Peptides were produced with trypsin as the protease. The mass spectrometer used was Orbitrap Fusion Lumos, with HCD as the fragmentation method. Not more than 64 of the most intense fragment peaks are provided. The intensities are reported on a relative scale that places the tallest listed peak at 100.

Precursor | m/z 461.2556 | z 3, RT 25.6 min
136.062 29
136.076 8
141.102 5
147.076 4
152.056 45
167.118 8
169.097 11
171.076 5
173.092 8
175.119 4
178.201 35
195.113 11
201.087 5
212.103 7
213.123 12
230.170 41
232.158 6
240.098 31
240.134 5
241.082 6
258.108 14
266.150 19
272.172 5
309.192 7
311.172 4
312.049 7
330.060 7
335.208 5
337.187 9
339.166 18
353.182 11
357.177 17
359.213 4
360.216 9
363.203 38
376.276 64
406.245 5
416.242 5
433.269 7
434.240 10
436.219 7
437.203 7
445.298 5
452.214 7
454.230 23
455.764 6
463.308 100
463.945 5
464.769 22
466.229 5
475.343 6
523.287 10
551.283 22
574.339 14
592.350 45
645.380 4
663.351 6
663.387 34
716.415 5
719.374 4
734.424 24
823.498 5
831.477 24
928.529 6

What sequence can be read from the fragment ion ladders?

The neutral mass calculated from the precursor m/z 461.2556 and charge 3+ is 1380.745 Da.

The y-ion series, read from the C-terminus, with a start of 19.018 (water plus a proton):
y1 376.276: +357.258 = K(+229.16)
y2 463.308: +87.032 = S
y3 592.350: +129.042 = E
y4 663.387: +71.037 = A
y5 734.424: +71.037 = A
y6 831.477: +97.053 = P
y7 928.529: +97.052 = P
What remains between the final y ion and the whole peptide (MH+)? 453.22 = residues not identified by this step

b series (read from the N-terminus; start 1.007, a proton):
b2 258.108: +257.101 = tentatively A + W, or C(+57.02) + P, or E + Q, order unknown
b3 357.177: +99.069 = V
b4 454.230: +97.053 = P
b5 551.283: +97.053 = P
b7 719.374: +168.091 = tentatively A + P, order unknown

What the steps support is <gap 257.101>VPPPAAESK(tmt); they leave the rest open.

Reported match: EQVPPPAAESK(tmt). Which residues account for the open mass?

EQ weighs 257.101, for the gap of 257.101.
Its calculated mass is 1380.745 Da, and the precursor gives 1380.745.

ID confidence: 99%
Assigned peaks: 463.308 is y2; 376.276 is y1; 592.350 is y3; 230.170 is cleaved tag; 363.203 is PPPA internal; 663.387 is y4; 240.098 is b2-H2O; 734.424 is y5; 831.477 is y6; 454.230 is b4; 551.283 is b5; 464.769 is y7++; 266.150 is PPA internal; 339.166 is b3-H2O; 357.177 is b3; 258.108 is b2; 574.339 is y3-H2O; 169.097 is PA internal; 195.113 is PP internal; 434.240 is PPPAA internal; 523.287 is a5; 337.187 is PPAA internal; 167.118 is PP-CO internal; 173.092 is AE-CO internal; 436.219 is b4-H2O; 437.203 is b4-NH3; 928.529 is y7; 241.082 is b2-NH3; 232.158 is y2++; 455.764 is y7-H2O++; 240.134 is PAA internal; 416.242 is y6++; 141.102 is PA-CO internal; 466.229 is PPAAE internal; 201.087 is AE internal; 716.415 is y5-H2O; 445.298 is y2-H2O; 645.380 is y4-H2O; 719.374 is b7